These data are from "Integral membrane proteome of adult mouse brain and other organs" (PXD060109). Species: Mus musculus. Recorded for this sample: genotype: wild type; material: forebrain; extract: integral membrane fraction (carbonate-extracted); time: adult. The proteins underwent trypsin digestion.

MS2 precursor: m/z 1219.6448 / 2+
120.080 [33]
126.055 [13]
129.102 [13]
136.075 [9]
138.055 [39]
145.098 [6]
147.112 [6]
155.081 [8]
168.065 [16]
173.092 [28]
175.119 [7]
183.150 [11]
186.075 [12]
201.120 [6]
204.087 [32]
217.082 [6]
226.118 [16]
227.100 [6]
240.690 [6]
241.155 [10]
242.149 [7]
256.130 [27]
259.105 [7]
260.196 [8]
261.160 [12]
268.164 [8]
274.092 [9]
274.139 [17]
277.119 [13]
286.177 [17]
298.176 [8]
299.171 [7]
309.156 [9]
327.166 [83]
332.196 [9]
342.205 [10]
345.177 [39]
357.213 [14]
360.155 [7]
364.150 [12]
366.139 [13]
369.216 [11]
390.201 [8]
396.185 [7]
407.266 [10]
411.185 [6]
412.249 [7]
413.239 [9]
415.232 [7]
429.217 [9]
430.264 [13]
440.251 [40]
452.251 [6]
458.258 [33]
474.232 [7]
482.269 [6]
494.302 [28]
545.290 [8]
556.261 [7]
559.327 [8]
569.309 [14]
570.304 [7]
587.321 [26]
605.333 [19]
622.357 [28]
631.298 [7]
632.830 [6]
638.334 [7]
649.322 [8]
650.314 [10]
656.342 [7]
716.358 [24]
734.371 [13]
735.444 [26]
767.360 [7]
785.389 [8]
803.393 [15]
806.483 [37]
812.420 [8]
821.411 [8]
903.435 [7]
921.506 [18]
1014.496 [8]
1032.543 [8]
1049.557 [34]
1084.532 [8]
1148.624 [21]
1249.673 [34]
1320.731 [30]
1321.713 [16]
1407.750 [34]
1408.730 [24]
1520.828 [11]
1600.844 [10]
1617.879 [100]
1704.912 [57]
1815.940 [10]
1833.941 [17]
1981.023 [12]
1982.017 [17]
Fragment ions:
| m/z | ion |
|---|---|
| 147.11 | y1 |
| 260.20 | y2 |
| 407.27 | y3 |
| 494.30 | y4 |
| 622.36 | y5 |
| 735.44 | y6 |
| 806.48 | y7 |
| 921.51 | y8 |
| 1049.56 | y9 |
| 1148.62 | y10 |
| 1249.67 | y11 |
| 1320.73 | y12 |
| 1407.75 | y13 |
| 1520.83 | y14 |
| 1617.88 | y15 |
| 1704.91 | y16 |
| 1833.94 | y17 |
| 1981.02 | y18 |
| 173.09 | b2 |
| 274.14 | b3 |
| 345.18 | b4 |
| 458.26 | b5 |
| 605.33 | b6 |
| 734.37 | b7 |
| 821.41 | b8 |
| 129.10 | y1-H2O |
| 1032.54 | y9-NH3 |
| 1600.84 | y15-NH3 |
| 1815.94 | y17-H2O |
| 155.08 | b2-H2O |
| 256.13 | b3-H2O |
| 327.17 | b4-H2O |
| 440.25 | b5-H2O |
| 587.32 | b6-H2O |
| 716.36 | b7-H2O |
| 803.39 | b8-H2O |
| 145.10 | a2 |
| 430.26 | a5 |
| 217.08 | int ES |
| 242.15 | int LQ |
| 259.11 | int FE-H2O |
| 261.16 | int LF |
| 268.16 | int TAL-H2O |
| 277.12 | int FE |
| 286.18 | int TAL |
| 298.18 | int SPL |
| 332.20 | int ALF |
| 357.21 | int ATAL |
| 364.15 | int FES |
| 390.20 | int LFE |
| 120.08 | imm. F |
| 1982.02 | y18 iso1 |
Match: TATALFESPLSATVQDALQSFLK (99%)
PTMs: none
Elemental formula: C110H176N26O36
Monoisotopic mass: 2437.2741 Da
Matched intensity: 70%
Bonds covered: 21 of 22
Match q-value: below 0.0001
Source protein: Regulator of microtubule dynamics protein 3 (Rmdn3, Q3UJU9)
Neutral mass: 2437.275 Da